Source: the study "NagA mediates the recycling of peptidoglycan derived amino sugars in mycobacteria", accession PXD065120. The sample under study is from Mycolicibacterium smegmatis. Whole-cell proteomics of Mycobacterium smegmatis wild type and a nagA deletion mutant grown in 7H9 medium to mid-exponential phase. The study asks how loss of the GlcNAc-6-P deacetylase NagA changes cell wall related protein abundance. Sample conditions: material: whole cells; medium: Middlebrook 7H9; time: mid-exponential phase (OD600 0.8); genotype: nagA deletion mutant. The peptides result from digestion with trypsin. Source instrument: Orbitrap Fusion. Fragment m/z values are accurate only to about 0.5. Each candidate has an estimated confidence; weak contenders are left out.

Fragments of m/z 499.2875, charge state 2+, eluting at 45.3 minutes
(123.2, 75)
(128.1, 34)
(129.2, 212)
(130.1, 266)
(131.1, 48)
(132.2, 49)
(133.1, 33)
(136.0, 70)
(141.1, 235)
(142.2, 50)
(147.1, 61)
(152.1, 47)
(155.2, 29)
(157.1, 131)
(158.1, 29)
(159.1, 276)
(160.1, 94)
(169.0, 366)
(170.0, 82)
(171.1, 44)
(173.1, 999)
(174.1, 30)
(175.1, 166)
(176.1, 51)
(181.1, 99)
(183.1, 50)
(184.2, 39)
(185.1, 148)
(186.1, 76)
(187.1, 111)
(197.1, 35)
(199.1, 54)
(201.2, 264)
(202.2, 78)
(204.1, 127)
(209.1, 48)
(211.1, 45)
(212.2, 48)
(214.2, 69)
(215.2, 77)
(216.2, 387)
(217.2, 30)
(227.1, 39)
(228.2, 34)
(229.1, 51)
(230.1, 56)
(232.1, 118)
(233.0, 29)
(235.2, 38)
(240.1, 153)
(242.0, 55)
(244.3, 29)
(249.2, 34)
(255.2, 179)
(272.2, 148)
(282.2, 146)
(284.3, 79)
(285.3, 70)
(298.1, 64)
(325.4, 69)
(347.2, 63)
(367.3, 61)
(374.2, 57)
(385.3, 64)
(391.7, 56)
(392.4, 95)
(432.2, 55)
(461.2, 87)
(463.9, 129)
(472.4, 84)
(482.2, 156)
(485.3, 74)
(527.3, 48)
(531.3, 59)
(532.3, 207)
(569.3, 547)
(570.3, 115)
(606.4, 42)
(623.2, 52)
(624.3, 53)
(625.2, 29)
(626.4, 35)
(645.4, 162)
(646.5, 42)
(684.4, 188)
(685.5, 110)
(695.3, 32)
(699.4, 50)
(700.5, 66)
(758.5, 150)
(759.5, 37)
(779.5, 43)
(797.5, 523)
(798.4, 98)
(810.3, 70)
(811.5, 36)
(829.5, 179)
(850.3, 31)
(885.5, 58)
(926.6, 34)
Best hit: TVLDSPIPR (99%)
Modified residues: none
Elemental formula: C44H76N12O14
Monoisotopic mass: 996.5604 Da
Precursor error: +0.1 ppm
Backbone bonds with an ion: 7 of 8
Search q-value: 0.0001
Protein's organism: Mycolicibacterium smegmatis
Order not shown by the fragments: T1-V2
Matched peaks: {"y1-H2O": 157.1, "a2": 173.1, "y1": 175.1, "b2-H2O": 183.1, "b2": 201.2, "y2-NH3": 255.2, "y2": 272.2, "y3": 385.3, "y4": 482.2, "y5": 569.3, "y5 isotope": 570.3, "y6": 684.4, "y6 isotope": 685.5, "y7-H2O": 779.5, "y7": 797.5, "y7 isotope": 798.4}